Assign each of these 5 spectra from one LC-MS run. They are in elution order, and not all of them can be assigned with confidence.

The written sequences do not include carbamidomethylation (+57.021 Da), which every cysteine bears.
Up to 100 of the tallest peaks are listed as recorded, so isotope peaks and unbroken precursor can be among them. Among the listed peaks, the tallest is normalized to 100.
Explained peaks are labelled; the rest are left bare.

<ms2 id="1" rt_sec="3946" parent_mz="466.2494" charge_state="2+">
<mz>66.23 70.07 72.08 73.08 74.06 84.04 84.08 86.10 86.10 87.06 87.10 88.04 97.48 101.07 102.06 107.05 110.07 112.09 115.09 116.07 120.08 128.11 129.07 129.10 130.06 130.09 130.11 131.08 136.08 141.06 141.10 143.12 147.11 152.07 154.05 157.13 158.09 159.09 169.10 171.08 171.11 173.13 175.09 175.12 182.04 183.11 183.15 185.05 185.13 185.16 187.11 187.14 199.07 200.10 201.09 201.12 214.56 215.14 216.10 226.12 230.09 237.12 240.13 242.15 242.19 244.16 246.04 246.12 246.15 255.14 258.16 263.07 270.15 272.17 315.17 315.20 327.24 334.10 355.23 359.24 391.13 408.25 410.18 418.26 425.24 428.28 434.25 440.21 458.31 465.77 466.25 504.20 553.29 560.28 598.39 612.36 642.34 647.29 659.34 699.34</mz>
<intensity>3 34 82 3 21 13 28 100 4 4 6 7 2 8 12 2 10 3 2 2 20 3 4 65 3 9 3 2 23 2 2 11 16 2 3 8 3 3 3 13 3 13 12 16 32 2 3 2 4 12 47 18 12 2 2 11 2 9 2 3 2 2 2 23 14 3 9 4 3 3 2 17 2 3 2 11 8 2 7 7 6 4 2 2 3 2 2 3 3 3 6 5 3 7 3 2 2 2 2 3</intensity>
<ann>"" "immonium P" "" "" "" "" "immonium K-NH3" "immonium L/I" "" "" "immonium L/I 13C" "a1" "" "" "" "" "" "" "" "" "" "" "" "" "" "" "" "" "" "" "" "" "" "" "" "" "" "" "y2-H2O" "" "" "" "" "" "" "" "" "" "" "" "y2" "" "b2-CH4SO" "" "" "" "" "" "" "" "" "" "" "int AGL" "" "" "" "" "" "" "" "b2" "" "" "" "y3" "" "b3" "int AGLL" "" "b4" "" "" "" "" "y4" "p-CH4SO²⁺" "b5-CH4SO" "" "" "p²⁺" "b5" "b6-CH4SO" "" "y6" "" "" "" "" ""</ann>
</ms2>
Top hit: DM(+15.99)AGLLKPA
Probability: 0.70

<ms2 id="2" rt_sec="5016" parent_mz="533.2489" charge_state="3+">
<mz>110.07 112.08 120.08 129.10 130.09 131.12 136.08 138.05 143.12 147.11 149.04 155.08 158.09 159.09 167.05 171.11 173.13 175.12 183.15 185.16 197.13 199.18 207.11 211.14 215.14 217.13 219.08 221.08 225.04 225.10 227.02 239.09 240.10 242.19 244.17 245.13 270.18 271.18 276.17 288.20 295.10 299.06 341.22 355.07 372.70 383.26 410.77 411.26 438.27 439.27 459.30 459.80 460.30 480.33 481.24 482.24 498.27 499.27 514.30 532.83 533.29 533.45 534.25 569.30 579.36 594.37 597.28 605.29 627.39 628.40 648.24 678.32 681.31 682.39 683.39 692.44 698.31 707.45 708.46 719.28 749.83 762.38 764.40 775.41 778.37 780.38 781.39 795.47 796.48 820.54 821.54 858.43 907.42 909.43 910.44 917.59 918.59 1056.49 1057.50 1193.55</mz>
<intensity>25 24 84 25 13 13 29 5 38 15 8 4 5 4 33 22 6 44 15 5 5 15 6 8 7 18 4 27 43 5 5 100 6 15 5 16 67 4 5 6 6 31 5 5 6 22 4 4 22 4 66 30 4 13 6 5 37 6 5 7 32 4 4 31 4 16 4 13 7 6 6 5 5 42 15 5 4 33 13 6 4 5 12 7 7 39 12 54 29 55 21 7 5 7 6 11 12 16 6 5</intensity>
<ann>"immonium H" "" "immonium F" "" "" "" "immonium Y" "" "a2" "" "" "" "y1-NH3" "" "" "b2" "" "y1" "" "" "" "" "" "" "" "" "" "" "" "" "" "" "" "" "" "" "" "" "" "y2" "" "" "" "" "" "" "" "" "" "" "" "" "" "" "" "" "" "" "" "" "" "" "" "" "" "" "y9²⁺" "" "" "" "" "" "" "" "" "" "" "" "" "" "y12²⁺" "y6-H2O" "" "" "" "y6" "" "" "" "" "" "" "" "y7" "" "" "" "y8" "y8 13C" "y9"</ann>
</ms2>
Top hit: VAM(+15.99)SHFEP(+15.99)SEYIR
Probability: 0.70

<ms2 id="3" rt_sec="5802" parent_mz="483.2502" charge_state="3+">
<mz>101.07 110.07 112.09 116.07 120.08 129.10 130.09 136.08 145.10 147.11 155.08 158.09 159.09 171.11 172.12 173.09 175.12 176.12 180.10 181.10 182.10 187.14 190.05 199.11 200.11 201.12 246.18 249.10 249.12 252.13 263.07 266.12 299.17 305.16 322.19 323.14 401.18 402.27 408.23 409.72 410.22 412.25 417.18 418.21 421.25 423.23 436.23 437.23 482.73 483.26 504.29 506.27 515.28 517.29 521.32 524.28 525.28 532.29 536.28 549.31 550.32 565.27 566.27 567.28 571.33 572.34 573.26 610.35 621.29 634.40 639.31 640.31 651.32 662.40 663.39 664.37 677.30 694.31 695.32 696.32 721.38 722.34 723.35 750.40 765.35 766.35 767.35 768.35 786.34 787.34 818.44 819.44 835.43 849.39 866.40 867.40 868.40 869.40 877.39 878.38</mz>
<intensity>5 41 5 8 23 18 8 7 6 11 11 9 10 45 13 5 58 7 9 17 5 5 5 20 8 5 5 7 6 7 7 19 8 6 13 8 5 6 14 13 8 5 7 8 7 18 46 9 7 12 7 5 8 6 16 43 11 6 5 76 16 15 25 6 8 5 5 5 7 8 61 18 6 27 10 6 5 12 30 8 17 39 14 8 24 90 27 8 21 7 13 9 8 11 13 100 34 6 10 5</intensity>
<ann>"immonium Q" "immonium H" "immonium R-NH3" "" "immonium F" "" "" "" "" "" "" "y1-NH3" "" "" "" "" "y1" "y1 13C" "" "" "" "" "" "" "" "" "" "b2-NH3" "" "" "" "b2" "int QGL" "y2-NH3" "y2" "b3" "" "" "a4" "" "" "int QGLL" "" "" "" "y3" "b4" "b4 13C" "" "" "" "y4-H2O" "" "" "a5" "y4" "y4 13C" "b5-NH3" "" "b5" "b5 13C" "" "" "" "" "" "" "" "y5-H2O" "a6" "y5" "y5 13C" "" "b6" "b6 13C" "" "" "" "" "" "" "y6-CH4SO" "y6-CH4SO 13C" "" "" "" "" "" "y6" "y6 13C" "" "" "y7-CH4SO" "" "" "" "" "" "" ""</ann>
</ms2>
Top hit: HQGLLLM(+15.99)DTTFR
Probability: 0.99
Modifications: oxidation on M7
Chemical formula: C63H102N18O19S
Share of listed intensity explained: 45%

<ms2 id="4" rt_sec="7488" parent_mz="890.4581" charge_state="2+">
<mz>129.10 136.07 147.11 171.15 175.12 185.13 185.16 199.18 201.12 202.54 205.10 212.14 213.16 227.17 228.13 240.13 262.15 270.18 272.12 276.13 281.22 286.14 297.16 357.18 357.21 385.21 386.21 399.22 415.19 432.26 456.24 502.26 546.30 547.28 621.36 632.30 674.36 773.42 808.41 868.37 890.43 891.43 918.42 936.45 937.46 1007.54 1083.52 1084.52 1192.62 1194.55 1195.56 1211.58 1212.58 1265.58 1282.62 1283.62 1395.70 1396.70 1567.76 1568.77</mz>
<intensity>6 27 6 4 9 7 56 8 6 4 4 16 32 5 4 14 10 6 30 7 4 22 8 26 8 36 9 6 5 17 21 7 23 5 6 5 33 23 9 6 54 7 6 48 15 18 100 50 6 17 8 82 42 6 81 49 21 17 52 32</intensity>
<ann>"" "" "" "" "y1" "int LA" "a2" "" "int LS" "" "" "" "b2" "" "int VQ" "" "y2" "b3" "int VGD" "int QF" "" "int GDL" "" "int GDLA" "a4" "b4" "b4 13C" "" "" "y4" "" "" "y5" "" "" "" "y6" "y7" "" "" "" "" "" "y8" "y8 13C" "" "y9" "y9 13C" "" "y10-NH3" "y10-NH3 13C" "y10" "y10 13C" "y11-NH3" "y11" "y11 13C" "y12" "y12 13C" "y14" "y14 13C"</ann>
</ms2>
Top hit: IVGDLAQFM(+31.99)VQNGLSR
Probability: 0.90
Modifications: dioxidation on M9
Chemical formula: C76H126N22O25S
Share of listed intensity explained: 79%

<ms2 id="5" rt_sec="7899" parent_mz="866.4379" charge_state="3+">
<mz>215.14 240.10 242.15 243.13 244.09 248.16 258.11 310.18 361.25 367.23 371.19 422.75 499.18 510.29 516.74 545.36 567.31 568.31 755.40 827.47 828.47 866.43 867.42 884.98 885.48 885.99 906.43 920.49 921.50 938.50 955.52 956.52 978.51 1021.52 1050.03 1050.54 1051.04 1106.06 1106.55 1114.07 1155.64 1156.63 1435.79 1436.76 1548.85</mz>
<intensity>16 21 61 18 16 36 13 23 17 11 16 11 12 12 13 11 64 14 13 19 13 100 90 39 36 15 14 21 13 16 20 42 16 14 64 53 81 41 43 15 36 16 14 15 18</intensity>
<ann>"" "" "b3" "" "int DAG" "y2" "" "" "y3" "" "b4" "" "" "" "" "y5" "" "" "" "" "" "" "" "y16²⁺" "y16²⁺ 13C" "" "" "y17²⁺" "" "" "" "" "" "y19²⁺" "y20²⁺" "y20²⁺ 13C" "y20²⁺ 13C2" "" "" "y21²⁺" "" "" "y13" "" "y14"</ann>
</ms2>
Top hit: AGLEQGSDAGYLAESQK(+14.02)FGELALTK
Probability: 0.30
Could also be: AGLEQGSDAGYLAE(+14.02)SQKFGELALTK (0.05); AGLEQGSDAGYLAESQKFGE(+14.02)LALTK (0.05)

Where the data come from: The sample is from Mus musculus. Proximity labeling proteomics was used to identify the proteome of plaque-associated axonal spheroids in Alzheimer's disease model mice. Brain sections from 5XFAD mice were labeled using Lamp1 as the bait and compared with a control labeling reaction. The protease here was trypsin. Fragmentation by HCD; spectra measured on Q Exactive.